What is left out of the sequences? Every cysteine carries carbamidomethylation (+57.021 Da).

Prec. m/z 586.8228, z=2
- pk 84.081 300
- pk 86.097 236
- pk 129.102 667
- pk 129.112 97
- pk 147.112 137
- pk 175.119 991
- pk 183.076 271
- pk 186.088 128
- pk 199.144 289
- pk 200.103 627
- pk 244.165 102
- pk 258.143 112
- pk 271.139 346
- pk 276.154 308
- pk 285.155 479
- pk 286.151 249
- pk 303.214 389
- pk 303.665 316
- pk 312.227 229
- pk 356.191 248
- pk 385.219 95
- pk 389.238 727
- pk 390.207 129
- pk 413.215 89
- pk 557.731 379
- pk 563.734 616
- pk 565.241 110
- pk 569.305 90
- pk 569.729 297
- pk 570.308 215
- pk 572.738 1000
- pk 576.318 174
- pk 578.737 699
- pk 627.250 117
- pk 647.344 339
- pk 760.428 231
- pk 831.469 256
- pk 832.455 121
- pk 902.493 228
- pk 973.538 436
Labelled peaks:
y1 +R	175.119
y2 +K	303.214
y5 +ASD	576.318
y6 +A	647.344
y7 +I	760.428
y8 +A	831.469
y9 +A	902.493
y10 +A	973.538
b2 +AQ	200.103
b3 +A	271.139
b5 +AA	413.215
b2-NH3	183.076
a5	385.219
immonium K-NH3	84.081
immonium L/I	86.097
immonium R	129.112
Top hit: AQAAAIAASDKR
Probability correct: 50%
Runners-up: AQAAALAASDKR (confidence 50%)

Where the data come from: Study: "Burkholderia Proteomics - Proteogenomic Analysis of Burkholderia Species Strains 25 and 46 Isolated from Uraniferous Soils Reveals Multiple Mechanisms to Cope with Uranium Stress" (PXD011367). The sample derives from Burkholderia sp. H5.7(2011). The sample: strain: SRS-46; genome: SAMN08567954; material: cells; treatment: uranyl nitrate; dose: 1000 µM uranium; time: 1 day; medium: 4 M medium with 0.04% yeast extract. Proteins were subjected to digestion with trypsin. Tandem mass spectra were obtained on Q Exactive.